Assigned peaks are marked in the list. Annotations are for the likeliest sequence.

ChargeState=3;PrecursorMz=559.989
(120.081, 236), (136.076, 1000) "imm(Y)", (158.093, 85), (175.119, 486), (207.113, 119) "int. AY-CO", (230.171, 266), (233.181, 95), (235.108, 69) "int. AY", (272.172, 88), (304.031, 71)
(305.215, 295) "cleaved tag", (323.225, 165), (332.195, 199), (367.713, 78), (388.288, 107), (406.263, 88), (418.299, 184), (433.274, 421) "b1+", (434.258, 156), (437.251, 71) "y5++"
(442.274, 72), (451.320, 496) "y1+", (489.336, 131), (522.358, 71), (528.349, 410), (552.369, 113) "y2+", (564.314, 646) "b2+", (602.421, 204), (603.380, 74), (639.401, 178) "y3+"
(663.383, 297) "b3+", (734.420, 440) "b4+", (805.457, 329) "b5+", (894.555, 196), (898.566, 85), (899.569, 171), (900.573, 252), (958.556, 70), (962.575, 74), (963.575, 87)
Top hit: [+304.2071]-QMVAAYASTK[+304.2071]
Certainty: 0.99
Could also be: none in contention
Theoretical neutral mass: 1676.9417 Da; Share of listed intensity explained: 52%; Cleavages seen: 8 of 9; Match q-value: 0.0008; Protein match: Estradiol 17-beta-dehydrogenase 2 (Hsd17b2, Q62730); Organism: Rattus norvegicus; Neutral mass: 1676.945 Da; Cleavage: one end was not made by the enzyme; Residues whose order the peaks leave open: Y6-A7

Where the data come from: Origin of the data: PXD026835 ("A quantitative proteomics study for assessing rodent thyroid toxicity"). The specimen is from Rattus norvegicus. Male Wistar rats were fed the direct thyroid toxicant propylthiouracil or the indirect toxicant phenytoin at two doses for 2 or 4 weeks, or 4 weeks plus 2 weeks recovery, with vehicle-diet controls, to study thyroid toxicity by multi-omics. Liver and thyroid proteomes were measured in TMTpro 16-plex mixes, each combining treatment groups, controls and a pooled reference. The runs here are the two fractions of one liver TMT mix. Cleaved with trypsin. Data were collected with HCD fragmentation on Q Exactive HF.